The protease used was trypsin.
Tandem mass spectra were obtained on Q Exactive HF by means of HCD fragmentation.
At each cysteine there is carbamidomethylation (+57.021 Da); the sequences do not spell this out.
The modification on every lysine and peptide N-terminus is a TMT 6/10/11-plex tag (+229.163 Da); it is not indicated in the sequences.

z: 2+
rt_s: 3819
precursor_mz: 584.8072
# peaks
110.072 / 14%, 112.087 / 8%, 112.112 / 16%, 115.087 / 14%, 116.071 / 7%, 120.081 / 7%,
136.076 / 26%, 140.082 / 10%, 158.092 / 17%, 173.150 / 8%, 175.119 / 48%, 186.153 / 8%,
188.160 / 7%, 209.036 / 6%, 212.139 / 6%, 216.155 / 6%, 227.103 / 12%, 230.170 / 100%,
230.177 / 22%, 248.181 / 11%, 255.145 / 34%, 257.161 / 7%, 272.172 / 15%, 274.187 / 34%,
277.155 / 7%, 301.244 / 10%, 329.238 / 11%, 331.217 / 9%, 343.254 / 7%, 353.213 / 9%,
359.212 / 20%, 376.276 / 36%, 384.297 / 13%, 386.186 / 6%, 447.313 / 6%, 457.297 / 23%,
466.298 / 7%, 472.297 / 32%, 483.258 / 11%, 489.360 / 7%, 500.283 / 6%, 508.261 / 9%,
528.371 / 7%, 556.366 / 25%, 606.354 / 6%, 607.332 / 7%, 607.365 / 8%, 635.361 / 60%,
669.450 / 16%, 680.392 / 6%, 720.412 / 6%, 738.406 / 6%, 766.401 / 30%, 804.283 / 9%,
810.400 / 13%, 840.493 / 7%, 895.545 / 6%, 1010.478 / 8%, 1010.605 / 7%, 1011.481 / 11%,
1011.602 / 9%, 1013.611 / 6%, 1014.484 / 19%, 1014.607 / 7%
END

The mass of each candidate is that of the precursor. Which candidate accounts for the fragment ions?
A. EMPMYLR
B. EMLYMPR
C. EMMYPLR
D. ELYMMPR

ELYMMPR, candidate D. Tally of matched b and y ions: 3 for A, 5 for B, 3 for C and 7 for D.

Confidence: 99%
Fragment matches: 175.119: y1, 272.172: y2, 810.400: y6, 359.212: b1, 472.297: b2, 635.361: b3, 766.401: b4, 158.092: y1-17, 255.145: y2-17, 386.186: y3-17, 331.217: a1, 607.365: a3, 738.406: a4, 112.087: Imm-R-17, 136.076: Imm-Y, 230.170: whole tag
Probably mixed in: VQVLPEVR, charge 2, m/z 584.87; its peaks: 274.187: y2, 457.297: b2, 500.283: y4, 556.366: b3, 669.450: b4, 840.493: y7, 895.545: b6